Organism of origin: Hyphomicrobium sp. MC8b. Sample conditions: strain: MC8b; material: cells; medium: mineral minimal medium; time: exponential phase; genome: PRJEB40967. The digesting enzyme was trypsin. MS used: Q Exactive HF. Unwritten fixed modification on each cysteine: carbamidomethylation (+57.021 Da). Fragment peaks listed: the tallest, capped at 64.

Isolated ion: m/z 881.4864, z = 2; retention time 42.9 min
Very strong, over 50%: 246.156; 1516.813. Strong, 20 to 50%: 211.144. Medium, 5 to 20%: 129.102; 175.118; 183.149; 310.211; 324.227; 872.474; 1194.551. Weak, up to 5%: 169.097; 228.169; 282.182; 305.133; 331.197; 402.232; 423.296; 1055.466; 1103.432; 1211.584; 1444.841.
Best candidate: LPLVKPTGFREYDAR
Match confidence: high
Elemental formula: C81H128N22O22
Bond coverage: 6 of 14
Neutral mass: 1760.958 Da
Stretches of unproven order: L1-P2, P6-D13
Peaks accounted for: 175.118: y1 | 183.149: a2 | 211.144: b2 | 228.169: int. VK | 246.156: y2 | 310.211: int. PLV | 324.227: b3 | 423.296: b4 | 872.474: prec-H2O^2 | 1194.551: y10-NH3 | 1211.584: y10 | 1516.813: b13